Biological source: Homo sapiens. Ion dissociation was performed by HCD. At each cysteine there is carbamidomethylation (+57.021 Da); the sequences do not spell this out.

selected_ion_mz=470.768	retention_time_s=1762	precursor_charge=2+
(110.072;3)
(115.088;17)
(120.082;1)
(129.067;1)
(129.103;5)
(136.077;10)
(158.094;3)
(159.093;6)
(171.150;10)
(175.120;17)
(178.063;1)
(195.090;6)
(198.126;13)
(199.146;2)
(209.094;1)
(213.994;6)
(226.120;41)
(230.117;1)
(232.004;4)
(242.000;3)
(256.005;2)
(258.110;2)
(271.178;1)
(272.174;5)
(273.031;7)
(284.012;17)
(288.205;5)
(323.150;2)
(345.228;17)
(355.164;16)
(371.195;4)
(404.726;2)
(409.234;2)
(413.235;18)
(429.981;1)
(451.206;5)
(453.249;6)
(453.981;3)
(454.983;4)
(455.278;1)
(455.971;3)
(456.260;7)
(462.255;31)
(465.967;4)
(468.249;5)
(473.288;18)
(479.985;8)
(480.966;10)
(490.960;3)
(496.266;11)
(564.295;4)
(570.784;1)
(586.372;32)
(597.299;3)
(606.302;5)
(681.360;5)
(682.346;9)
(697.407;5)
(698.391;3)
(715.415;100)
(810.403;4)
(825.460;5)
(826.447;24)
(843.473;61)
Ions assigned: 175.120 -> y1, 288.205 -> y2, 345.228 -> y3, 473.288 -> y4, 586.372 -> y5, 715.415 -> y6, 843.473 -> y7, 226.120 -> b2, 355.164 -> b3, 468.249 -> b4, 158.094 -> y1-17, 271.178 -> y2-17, 455.278 -> y4-18, 456.260 -> y4-17, 697.407 -> y6-18, 698.391 -> y6-17, 825.460 -> y7-18, 826.447 -> y7-17, 413.235 -> y7-18(2+), 209.094 -> b2-17, 198.126 -> a2, 462.255 -> precursor-17(2+), 230.117 -> int(QE-28), 258.110 -> int(QE), 371.195 -> int(QEL)
Potential peptides: {"PQELQGIR": "99%"}
PTMs: none; Molecular formula: C40H69N13O13; Calculated monoisotopic mass: 939.5138 Da; Bonds covered: 7 of 7; From protein: Ras and Rab interactor 1 (RIN1, Q13671); Location: 396-403; Observed mass: 939.521 Da; Stretches of unproven order: none